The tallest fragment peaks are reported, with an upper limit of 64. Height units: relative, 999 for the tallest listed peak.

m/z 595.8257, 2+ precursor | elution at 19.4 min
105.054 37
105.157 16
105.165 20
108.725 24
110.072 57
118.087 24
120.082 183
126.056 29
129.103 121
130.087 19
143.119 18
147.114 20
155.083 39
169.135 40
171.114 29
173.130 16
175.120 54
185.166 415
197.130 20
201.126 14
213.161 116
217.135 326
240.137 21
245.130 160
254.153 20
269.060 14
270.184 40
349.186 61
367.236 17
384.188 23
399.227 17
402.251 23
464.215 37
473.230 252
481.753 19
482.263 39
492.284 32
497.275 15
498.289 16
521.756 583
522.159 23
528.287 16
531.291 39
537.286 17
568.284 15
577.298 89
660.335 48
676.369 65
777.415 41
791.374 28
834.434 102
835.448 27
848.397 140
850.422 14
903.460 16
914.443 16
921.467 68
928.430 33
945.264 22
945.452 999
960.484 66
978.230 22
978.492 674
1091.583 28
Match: VIGSGTVLDSSR, near certain, 99%
Mods: none
Precursor error: +5.5 ppm
Bonds covered: 10 of 11
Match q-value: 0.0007
Protein match: L-lactate dehydrogenase (ldh, A0A1M6E636)
Neutral mass: 1189.637 Da
Order not shown by the fragments: none
Fragment annotation:
978.49 y10
185.17 a2
245.13 y2-NH3
213.16 b2
834.43 y8
577.30 y5
921.47 y9
960.48 y10-H2O
676.37 y6
349.19 y3
175.12 y1
777.42 y7
270.18 b3
464.22 y4
1091.58 y11
537.29 y11-H2O²⁺
903.46 y9-H2O
497.28 b6-H2O

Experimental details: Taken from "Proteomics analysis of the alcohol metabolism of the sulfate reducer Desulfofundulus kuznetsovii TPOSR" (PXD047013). The sample derives from Desulfofundulus sp. TPOSR. Conditions of this sample: strain: TPOSR (DSM 110707); genome: GCF_011393055.1; material: cells; treatment: methanol (20 mM) as electron donor; time: mid-exponential phase. Protein cleavage by trypsin. How were the spectra acquired? On Orbitrap Exploris 480, using HCD.